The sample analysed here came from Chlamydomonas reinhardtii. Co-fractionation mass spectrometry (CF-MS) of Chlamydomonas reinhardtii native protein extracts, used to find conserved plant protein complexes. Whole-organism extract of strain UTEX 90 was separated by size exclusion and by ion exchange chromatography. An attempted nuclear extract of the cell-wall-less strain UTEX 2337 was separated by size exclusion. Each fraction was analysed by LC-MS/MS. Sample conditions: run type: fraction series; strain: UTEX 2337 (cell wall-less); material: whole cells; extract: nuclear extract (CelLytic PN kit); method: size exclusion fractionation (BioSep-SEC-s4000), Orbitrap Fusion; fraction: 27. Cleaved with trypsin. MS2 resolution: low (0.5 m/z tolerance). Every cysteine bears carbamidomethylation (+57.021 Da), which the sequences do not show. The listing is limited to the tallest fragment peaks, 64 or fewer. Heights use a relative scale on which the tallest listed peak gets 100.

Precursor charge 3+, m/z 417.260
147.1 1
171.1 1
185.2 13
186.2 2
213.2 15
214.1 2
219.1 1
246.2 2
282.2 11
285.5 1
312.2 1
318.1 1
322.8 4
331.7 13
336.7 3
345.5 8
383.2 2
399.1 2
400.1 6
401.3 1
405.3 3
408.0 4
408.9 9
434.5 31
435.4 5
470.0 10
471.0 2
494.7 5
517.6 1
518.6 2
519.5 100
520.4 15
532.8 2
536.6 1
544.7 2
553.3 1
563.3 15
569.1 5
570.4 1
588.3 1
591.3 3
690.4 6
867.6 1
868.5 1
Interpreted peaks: [(185.2, "a2"), (213.2, "b2"), (383.2, "b4"), (434.5, "y7++"), (470.0, "y8++"), (519.5, "y9++"), (569.1, "y10++")]
Putative peptide: LVVAPPHYIIK [secure]
Modifications: none
Calculated mass: 1248.7594 Da
Bonds covered: 4 of 10
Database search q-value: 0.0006
From protein: Proteasome subunit beta (CHLRE_14g610950v5, A8JAI8)
Measured neutral mass: 1248.758 Da
Order not fixed by the main ion series: P5-K11